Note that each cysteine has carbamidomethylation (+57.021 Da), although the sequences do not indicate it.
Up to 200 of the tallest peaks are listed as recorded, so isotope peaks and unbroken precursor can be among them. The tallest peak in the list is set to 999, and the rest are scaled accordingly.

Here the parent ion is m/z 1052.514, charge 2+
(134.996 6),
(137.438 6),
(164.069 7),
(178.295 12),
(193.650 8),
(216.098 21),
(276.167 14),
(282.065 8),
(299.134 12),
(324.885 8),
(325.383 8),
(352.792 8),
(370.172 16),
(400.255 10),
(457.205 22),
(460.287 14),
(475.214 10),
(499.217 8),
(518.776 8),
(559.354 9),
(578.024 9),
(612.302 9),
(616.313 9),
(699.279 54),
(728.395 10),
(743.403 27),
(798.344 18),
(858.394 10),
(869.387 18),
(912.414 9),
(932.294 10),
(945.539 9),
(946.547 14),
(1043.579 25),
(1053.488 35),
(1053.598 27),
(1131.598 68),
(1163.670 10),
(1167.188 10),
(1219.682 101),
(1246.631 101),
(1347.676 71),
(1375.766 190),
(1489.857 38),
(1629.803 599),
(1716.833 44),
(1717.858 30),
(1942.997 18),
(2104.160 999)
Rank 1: SQTASPGQTN(deam)GEGSLEVLATR (high)
PTMs: deamidation on N10 | Formula: C85H142N26O36 | Monoisotopic mass: 2103.0080 Da | Protein: PDZ and LIM domain protein 2 (Pdlim2, Q8R1G6) | Species: Mus musculus | Order taken from the database: S1-Q2, T3-A4, P6-Q8, G11-E12, G13-E16, L18-A19, T20-R21
Ion assignments: 1629.803 y16; 1246.631 y12; 1347.676 y13; 1131.598 y11; 1716.833 y17; 457.205 b5-H2O; 216.098 b2; 370.172 b4-H2O; 276.167 y2; 460.287 y4; 299.134 b3-H2O; 858.394 b9; 475.214 b5; 945.539 y9; 559.354 y5; 499.217 PGQTN(deam) internal

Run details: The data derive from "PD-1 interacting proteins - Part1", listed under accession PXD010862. The sample was prepared from Mus musculus. Digestion protease: trypsin. The mass spectrometer was Orbitrap Fusion Lumos. Where isotope peaks gave a fragment's charge, it was converted to its singly charged m/z.